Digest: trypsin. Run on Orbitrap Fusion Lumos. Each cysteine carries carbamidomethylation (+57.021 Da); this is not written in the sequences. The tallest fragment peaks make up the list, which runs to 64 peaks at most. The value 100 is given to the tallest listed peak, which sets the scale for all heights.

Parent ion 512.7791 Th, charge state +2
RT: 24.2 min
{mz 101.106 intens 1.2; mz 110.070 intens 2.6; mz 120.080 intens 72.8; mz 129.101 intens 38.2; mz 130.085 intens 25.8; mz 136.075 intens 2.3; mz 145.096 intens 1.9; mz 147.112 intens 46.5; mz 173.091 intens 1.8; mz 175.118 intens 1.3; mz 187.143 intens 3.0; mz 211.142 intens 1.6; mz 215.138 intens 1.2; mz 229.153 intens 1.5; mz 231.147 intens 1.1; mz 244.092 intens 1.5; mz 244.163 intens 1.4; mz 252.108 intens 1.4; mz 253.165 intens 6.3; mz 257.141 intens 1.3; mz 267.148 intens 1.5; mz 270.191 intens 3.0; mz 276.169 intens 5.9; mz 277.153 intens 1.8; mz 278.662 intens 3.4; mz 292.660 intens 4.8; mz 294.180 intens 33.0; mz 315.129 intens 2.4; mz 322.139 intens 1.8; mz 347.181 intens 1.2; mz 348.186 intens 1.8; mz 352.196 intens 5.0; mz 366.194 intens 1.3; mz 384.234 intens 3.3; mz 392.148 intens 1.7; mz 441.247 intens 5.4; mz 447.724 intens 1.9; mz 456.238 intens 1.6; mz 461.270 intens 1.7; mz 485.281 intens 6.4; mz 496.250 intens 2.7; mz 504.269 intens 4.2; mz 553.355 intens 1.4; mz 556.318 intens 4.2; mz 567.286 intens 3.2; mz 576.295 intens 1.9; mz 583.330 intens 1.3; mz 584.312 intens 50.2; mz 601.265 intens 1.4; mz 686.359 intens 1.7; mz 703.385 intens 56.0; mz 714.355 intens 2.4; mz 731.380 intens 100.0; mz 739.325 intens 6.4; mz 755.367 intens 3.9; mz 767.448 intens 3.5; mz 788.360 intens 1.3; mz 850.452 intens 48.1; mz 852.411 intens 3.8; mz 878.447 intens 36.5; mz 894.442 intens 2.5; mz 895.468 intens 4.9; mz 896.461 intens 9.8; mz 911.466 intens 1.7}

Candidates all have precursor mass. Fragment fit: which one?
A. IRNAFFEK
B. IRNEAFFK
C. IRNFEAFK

Option B.

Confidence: 99%
Assignments:
y1	147.112
y2	294.180
y3	441.247
y6	755.367
y7	911.466
y7^2+	456.238
b2	270.191
b3	384.234
b4^2+	257.141
b5	584.312
b5^2+	292.660
b6	731.380
b6^2+	366.194
b7	878.447
y1-H2O	129.101
y1-NH3	130.085
y2-H2O	276.169
y2-NH3	277.153
y7-NH3	894.442
y7-NH3^2+	447.724
b2-NH3	253.165
b4-NH3	496.250
b5-NH3	567.286
b6-NH3	714.355
a5	556.318
a6	703.385
a7	850.452
p-NH3^2+	504.269
internal-NE	244.092
internal-NEA	315.129
K immonium	101.106
F immonium	120.080